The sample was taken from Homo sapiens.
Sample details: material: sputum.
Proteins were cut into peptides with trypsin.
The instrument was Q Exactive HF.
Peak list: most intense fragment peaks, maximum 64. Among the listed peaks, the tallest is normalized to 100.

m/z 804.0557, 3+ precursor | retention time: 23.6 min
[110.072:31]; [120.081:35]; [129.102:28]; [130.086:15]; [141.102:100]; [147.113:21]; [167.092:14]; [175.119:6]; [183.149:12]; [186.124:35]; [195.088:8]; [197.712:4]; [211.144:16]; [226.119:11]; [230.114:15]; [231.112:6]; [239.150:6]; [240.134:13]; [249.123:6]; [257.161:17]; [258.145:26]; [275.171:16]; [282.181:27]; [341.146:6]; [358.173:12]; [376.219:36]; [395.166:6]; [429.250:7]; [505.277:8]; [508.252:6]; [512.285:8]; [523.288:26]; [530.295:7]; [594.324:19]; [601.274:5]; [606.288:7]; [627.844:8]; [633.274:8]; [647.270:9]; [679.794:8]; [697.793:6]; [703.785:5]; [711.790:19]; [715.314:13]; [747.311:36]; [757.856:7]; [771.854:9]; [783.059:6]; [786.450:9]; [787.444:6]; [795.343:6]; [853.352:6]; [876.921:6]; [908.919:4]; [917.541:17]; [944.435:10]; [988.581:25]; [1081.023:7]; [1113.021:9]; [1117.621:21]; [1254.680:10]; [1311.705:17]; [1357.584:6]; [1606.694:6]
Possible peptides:
* (cam)-KGDTFSC(cam)M(ox)VGHEALPLAFTQK (strong)
Modified residues: carbamidomethylation on the N-terminus, carbamidomethylation on C7 and oxidation on M8 | Formula: C105H164N28O33S2 | Calculated mass: 2409.1457 Da | Precursor mass error: -0.2 ppm | Precursor neutral mass: 2409.145 Da
Identified fragments:
- immonium H, 110.072
- immonium F, 120.081
- y1-H2O+, 129.102
- y1-NH3+, 130.086
- y1+, 147.113
- internal GH-CO, 167.092
- internal LP-CO, 183.149
- b1+, 186.124
- internal GH, 195.088
- internal LP, 211.144
- b2-NH3+, 226.119
- b4++, 230.114
- internal TF-H2O, 231.112
- internal TF, 249.123
- y2-H2O+, 257.161
- y2-NH3+, 258.145
- y2+, 275.171
- internal ALP, 282.181
- b3-NH3+, 341.146
- b3+, 358.173
- y3+, 376.219
- internal GHEA, 395.166
- internal PLAF, 429.250
- y4-H2O+, 505.277
- y4+, 523.288
- internal PLAFT, 530.295
- y5+, 594.324
- b5+, 606.288
- y11++, 627.844
- b11++, 647.270
- b12++, 711.790
- b13++, 747.311
- y7-H2O+, 786.450
- b14-NH3++, 795.343
- b7+, 853.352
- b16++, 908.919
- y8+, 917.541
- b17++, 944.435
- y9+, 988.581
- y20-CH4SO++, 1081.023
- y20++, 1113.021
- y10+, 1117.621
- y11+, 1254.680
- y12+, 1311.705
- b14+, 1606.694